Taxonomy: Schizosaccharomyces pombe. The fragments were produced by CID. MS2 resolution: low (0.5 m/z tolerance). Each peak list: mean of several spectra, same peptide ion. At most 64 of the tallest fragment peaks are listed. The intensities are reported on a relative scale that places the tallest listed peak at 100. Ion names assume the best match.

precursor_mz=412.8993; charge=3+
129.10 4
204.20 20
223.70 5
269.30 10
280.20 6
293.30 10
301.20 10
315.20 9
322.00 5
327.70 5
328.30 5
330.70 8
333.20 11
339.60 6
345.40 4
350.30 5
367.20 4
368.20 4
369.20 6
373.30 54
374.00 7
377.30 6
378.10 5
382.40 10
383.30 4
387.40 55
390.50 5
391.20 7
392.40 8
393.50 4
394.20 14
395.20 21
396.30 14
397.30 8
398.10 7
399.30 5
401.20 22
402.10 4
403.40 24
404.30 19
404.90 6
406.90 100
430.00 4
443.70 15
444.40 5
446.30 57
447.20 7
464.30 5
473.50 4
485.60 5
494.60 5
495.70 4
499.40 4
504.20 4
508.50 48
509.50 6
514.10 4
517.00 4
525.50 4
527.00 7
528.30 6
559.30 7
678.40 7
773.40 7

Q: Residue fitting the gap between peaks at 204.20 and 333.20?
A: The step is 129.00; glutamate (E) has residue mass 129.04 and matches it.

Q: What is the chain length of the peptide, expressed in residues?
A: Length: 11 residues.

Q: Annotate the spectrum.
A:
* 204.20 = y2
* 333.20 = y3
* 446.30 = y4
* 678.40 = b6
* 315.20 = y3-H2O
* 387.40 = b7-H2O++
* 443.70 = b8-H2O++
* 508.50 = b9-H2O++
* 330.70 = y6++ or b6-H2O++
* 447.20 = y4 M+1

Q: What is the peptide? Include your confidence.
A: YKDLGTILEGK - very strong

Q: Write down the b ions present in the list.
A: b6.